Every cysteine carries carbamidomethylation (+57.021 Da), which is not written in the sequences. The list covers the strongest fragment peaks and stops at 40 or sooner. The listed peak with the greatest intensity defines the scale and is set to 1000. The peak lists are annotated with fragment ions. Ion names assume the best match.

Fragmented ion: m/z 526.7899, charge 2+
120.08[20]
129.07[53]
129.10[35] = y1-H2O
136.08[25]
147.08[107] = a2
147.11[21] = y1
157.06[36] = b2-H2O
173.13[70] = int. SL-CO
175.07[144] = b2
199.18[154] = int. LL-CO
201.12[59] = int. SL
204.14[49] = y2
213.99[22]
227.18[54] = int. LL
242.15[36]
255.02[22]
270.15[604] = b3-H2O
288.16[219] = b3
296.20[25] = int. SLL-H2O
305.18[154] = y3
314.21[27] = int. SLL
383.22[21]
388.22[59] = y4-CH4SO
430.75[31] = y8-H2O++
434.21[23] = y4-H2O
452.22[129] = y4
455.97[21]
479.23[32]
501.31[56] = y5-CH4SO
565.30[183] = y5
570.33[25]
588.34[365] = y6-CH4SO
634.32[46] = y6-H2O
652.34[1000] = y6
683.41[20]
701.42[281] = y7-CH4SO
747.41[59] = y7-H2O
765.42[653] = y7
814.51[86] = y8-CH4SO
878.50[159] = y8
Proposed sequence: SSLLSLM(+15.99)TGK
Chance of being right: 0.99
Modified residues: oxidation on M7
Formula: C44H81N11O16S
Calculated monoisotopic mass: 1051.5583 Da
Error: +6.5 ppm
Explained intensity: 94%
From protein: Rab11 family-interacting protein 1 (RAB11FIP1, Q6WKZ4)
Species: Homo sapiens
Precursor neutral mass: 1051.565 Da
Residues whose order the peaks leave open: none

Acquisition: Sample origin: Homo sapiens. The protease used was trypsin. Ion dissociation was performed by HCD.